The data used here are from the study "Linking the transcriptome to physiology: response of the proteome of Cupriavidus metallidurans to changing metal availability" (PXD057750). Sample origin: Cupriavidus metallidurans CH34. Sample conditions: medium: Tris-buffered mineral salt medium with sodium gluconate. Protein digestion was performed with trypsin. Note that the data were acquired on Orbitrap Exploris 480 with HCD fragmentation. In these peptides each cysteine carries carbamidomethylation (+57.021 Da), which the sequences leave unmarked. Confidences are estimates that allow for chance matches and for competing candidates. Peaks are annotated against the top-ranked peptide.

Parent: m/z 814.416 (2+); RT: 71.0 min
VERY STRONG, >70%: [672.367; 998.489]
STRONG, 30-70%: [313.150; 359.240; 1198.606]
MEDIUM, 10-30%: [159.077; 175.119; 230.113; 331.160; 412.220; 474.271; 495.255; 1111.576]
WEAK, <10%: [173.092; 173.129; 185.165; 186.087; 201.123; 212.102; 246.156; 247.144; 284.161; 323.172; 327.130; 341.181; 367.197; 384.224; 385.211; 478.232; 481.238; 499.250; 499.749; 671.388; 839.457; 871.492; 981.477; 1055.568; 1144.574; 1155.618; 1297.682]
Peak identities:
ion	m/z
y1	175.119
y2	246.156
y3	359.240
y4	474.271
y6	672.367
y9	998.489
y9^2	499.749
y10	1111.576
y11	1198.606
y12	1297.682
b2	159.077
b3	230.113
b4	331.160
b3-18	212.102
b4-18	313.150
b5-18	412.220
b6-18	499.250
internal AT	173.092
internal TV-28	173.129
internal TV	201.123
internal PND	327.130
ID: TGATVSLPNDPTN(+0.98)LAR
Certainty: high
Also possible: n/a
Cleavages seen: 11 of 15; Protein match: Lipoprotein (Rmet_4988, Q1LDC6); Protein's organism: Cupriavidus metallidurans